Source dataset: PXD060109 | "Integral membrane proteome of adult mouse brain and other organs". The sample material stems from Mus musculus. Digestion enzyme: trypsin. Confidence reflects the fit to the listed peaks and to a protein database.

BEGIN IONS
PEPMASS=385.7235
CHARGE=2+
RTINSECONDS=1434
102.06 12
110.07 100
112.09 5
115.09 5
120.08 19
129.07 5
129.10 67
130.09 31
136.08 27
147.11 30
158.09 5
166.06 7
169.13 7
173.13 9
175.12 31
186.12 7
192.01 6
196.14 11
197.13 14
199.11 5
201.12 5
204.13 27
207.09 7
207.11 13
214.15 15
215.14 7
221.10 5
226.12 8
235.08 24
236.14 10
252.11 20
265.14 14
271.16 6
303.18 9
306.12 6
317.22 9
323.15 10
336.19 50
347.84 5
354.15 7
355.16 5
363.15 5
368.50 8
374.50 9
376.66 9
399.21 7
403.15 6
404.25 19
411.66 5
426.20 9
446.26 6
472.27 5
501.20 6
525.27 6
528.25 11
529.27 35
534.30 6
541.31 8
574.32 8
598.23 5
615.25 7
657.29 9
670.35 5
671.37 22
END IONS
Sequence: VPQEAVK (99%)
Modified residues: none; Formula: C34H59N9O11; Calculated monoisotopic mass: 769.4334 Da; Precursor error: -1.2 ppm; Bond coverage: 6 of 6; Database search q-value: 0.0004; Precursor neutral mass: 769.432 Da; Order not shown by the fragments: none
Fragment assignments: 102.06 [immonium E], 129.10 [y1-H2O], 130.09 [y1-NH3], 147.11 [y1], 169.13 [a2], 197.13 [b2], 317.22 [y3], 336.19 [y6^2], 355.16 [PQE internal], 426.20 [PQEA internal], 446.26 [y4], 525.27 [b5], 574.32 [y5], 671.37 [y6]
Further peaks fit a co-eluting peptide: NHAYEHSLGK, 3+, precursor 385.86. Ions: 204.13 [y2], 252.11 [b2], 323.15 [b3], 404.25 [y4], 541.31 [y5], 615.25 [b5]